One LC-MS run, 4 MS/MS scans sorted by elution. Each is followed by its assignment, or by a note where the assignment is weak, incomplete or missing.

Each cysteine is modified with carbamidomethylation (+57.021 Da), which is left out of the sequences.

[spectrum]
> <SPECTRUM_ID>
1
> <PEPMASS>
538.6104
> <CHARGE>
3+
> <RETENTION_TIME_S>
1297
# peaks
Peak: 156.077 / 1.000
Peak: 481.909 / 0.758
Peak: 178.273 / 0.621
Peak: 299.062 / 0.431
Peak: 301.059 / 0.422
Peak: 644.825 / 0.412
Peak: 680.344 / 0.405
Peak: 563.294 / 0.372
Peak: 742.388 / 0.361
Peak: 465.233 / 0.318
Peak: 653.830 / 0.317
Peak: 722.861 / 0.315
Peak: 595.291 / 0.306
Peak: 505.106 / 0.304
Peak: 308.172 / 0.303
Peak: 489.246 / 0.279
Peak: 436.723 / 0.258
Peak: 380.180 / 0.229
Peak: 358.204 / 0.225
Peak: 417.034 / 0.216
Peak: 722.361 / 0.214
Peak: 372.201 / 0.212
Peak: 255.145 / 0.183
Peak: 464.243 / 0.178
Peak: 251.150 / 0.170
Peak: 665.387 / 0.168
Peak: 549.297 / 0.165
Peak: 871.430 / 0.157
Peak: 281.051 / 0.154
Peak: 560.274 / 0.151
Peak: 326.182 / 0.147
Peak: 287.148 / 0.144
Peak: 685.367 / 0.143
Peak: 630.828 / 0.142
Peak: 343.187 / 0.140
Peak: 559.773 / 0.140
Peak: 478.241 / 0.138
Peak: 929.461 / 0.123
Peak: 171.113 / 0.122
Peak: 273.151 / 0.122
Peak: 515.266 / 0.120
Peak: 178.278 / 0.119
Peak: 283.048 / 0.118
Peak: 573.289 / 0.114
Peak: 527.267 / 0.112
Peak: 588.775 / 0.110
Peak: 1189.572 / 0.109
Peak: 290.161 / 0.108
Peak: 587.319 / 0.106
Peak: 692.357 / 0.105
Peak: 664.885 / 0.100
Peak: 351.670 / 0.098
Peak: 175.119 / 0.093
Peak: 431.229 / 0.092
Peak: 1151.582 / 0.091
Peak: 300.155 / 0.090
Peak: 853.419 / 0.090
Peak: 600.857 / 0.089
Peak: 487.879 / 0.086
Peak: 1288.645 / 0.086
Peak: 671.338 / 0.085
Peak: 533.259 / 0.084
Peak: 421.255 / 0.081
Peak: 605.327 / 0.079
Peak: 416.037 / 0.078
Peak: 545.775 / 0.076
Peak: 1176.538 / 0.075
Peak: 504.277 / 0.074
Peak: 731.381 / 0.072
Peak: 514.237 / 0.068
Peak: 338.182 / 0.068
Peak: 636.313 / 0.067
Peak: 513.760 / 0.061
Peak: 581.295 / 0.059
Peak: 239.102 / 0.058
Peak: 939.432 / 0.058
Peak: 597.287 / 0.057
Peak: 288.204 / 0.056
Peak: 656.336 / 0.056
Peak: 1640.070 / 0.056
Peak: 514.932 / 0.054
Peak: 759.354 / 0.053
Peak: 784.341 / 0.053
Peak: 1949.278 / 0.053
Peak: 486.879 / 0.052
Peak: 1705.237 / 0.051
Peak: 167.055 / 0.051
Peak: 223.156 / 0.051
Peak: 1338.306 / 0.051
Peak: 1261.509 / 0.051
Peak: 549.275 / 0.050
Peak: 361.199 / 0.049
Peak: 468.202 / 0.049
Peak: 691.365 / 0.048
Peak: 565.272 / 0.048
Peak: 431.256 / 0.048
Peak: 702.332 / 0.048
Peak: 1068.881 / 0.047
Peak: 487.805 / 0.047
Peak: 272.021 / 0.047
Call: AVHLQGHEGPVYAVH
ID confidence: 99%
Also possible: nothing close
Fragment assignments: 156.077 -> y(1); 171.113 -> b(2); 223.156 -> int(HL-CO); 251.150 -> int(HL); 255.145 -> y(2); 290.161 -> b(3)-H2O; 308.172 -> b(3); 326.182 -> y(3); 343.187 -> y(6)^2; 372.201 -> b(7)^2; 421.255 -> b(4); 431.229 -> int(PVYA); 436.723 -> b(8)^2; 465.233 -> b(9)^2; 481.909 -> y(13)^3; 489.246 -> y(4); 513.760 -> b(10)^2; 514.932 -> y(14)^3; 533.259 -> y(10)^2; 563.294 -> b(11)^2; 588.775 -> y(11)-NH3^2; 597.287 -> y(11)^2; 636.313 -> b(12)-NH3^2; 644.825 -> b(12)^2; 653.830 -> y(12)^2; 671.338 -> b(13)-H2O^2; 680.344 -> b(13)^2; 685.367 -> y(6); 722.361 -> y(13)^2; 722.861 -> y(13)^2 M+1; 742.388 -> y(7); 853.419 -> y(8)-H2O; 871.430 -> y(8); 929.461 -> b(9); 1176.538 -> y(11)-NH3; 1288.645 -> b(12)

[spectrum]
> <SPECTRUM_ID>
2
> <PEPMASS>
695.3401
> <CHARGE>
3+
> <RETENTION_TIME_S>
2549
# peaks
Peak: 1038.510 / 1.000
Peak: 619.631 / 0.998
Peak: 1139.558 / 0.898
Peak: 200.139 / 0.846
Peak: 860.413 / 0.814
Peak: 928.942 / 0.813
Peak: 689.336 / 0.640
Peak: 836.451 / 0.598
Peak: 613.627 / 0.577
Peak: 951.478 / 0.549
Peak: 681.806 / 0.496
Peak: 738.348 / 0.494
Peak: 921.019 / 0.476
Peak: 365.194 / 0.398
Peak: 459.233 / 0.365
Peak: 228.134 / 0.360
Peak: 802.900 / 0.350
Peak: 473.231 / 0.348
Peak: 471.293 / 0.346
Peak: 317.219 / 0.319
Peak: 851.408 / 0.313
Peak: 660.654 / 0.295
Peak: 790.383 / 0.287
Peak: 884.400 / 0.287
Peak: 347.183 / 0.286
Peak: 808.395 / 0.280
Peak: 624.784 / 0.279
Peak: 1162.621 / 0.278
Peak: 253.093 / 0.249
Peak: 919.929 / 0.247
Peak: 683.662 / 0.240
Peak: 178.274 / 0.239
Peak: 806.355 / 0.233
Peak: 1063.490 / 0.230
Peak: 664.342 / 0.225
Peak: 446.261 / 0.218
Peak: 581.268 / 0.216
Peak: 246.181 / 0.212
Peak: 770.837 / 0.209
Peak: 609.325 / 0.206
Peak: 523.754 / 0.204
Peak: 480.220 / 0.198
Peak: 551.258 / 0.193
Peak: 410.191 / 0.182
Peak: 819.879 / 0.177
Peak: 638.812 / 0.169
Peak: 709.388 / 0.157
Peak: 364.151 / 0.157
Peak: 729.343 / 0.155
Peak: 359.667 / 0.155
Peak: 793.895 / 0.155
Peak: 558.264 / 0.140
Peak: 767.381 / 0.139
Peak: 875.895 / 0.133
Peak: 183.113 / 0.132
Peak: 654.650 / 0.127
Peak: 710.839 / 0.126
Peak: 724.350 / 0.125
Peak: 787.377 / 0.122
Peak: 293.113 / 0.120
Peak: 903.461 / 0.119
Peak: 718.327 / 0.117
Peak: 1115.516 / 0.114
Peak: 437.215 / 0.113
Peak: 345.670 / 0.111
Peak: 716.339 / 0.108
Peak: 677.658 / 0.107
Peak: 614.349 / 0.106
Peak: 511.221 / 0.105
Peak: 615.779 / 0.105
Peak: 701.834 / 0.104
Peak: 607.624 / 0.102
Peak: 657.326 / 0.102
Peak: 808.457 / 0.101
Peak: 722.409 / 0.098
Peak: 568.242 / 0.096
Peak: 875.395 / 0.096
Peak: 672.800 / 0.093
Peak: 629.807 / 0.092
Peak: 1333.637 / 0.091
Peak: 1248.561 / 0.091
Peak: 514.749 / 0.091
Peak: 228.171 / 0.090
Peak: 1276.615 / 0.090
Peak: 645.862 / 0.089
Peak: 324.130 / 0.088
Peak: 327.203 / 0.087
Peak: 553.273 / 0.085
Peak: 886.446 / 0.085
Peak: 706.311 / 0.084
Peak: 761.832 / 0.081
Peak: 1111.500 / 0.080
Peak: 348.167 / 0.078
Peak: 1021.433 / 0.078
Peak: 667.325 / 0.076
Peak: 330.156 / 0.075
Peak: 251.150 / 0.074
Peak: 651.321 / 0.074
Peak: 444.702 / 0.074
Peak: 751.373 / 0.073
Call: NLHDALSGHTSN(deam)NIYEAVK
ID confidence: 99%
Also possible: nothing close
Fragment assignments: 200.139 -> a(2); 228.134 -> b(2); 228.171 -> y(2)-H2O; 246.181 -> y(2); 251.150 -> int(LH); 253.093 -> int(HD); 293.113 -> int(YE); 317.219 -> y(3); 324.130 -> int(HDA); 347.183 -> b(3)-H2O; 348.167 -> b(3)-NH3; 364.151 -> int(YEA); 365.194 -> b(3); 437.215 -> int(LHDA); 446.261 -> y(4); 473.231 -> b(9)^2; 480.220 -> b(4); 514.749 -> b(10)-H2O^2; 523.754 -> b(10)^2; 551.258 -> b(5); 558.264 -> b(11)-H2O^2; 609.325 -> y(5); 615.779 -> b(12)-H2O^2; 619.631 -> y(17)^3; 624.784 -> b(12)^2; 629.807 -> y(11)-H2O^2; 638.812 -> y(11)^2; 657.326 -> y(18)^3; 664.342 -> b(6); 667.325 -> y(12)^2; 672.800 -> b(13)-H2O^2; 681.806 -> b(13)^2; 689.336 -> prec-H2O^3; 701.834 -> y(13)-H2O^2; 710.839 -> y(13)^2; 722.409 -> y(6); 729.343 -> b(14)-H2O^2; 738.348 -> b(14)^2; 751.373 -> b(7); 767.381 -> y(14)^2; 790.383 -> b(8)-H2O; 793.895 -> y(15)-H2O^2; 802.900 -> y(15)^2; 808.395 -> b(8); 819.879 -> b(15)^2; 836.451 -> y(7); 851.408 -> y(16)-H2O^2; 860.413 -> y(16)^2; 875.395 -> b(16)-H2O^2; 875.895 -> b(16)-NH3^2; 884.400 -> b(16)^2; 928.942 -> y(17)^2; 951.478 -> y(8); 1038.510 -> y(9); 1115.516 -> b(11)-H2O; 1139.558 -> y(10); 1248.561 -> b(12); 1276.615 -> y(11); 1333.637 -> y(12)

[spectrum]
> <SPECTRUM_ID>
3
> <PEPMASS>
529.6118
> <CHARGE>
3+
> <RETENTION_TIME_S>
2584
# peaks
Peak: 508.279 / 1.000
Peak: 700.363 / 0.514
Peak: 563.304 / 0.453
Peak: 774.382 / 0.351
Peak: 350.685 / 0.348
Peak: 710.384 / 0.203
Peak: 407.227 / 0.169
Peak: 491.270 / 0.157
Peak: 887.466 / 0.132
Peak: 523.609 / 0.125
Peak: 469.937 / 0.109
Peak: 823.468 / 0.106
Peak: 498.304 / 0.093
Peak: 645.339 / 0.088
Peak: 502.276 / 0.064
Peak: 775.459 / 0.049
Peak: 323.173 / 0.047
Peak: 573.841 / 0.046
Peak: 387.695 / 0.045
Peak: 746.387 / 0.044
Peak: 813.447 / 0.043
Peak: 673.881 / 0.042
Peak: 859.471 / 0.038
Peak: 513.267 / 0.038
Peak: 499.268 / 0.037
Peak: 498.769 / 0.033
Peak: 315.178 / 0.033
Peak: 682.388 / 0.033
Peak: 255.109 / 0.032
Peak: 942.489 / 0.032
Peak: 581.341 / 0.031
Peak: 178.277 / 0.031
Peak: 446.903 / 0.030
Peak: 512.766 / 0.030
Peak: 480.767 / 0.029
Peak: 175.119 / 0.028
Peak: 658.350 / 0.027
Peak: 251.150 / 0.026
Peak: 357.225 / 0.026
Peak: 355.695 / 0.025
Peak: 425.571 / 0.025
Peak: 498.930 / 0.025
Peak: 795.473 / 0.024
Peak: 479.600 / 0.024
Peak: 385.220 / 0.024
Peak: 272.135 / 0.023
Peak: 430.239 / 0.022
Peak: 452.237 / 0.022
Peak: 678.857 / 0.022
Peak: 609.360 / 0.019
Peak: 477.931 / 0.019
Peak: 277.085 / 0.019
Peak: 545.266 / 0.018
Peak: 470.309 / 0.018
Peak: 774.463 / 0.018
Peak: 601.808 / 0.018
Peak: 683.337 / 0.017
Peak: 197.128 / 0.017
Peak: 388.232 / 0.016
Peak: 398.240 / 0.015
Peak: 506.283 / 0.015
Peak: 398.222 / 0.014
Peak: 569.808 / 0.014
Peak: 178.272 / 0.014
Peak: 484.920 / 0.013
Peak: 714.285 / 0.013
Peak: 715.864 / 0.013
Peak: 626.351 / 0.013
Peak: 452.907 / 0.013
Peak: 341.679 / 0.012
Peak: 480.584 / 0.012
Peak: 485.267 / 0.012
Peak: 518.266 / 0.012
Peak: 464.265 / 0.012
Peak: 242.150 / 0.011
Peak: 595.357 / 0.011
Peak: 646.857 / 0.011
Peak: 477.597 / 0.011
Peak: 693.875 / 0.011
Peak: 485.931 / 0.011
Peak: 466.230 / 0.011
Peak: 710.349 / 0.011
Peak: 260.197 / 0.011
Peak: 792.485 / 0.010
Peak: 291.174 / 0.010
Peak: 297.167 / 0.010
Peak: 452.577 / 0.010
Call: not identified

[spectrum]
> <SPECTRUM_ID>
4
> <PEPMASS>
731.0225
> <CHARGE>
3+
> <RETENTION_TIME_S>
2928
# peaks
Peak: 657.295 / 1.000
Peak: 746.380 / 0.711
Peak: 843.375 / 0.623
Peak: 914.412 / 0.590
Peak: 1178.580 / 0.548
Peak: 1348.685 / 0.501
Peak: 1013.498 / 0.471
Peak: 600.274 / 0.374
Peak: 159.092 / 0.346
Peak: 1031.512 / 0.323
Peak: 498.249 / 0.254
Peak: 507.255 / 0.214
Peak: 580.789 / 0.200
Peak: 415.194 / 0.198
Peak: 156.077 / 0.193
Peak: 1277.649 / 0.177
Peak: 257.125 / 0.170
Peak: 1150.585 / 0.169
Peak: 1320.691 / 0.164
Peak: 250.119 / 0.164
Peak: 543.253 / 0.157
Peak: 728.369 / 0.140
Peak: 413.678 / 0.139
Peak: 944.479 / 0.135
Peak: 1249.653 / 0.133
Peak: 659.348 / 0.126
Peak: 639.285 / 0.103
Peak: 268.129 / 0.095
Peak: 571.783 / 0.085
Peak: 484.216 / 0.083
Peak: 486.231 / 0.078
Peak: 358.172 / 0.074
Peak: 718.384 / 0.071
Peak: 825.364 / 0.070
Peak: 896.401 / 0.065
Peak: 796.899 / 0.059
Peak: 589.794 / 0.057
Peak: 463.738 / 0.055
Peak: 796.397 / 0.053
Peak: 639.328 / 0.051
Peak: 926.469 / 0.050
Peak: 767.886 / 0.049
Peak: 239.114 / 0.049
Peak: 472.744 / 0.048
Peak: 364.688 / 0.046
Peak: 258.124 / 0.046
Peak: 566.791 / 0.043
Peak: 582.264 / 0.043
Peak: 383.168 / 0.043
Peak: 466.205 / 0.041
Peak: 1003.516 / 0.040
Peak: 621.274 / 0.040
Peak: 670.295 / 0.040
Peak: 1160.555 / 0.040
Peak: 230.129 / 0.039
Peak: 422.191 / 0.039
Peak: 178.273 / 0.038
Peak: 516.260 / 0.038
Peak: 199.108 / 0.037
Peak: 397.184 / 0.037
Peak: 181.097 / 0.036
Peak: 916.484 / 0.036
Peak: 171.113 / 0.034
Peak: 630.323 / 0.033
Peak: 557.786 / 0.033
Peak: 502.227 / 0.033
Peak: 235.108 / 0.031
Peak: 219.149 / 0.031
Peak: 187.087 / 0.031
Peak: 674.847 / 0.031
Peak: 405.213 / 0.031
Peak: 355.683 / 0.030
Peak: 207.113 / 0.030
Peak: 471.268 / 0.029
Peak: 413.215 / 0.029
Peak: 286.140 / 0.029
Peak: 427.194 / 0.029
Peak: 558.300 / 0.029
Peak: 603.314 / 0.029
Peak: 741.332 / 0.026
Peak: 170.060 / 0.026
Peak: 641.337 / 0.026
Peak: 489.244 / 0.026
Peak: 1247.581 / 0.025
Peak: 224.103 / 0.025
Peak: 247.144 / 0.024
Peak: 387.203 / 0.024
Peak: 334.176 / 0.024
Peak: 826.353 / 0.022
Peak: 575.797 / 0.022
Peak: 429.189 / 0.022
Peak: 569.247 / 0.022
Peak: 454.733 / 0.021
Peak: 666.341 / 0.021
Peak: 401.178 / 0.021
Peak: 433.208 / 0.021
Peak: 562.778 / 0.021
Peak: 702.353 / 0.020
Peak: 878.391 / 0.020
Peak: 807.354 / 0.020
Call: unidentified

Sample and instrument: Protease for the digest: trypsin. Spectra from Orbitrap Fusion Lumos.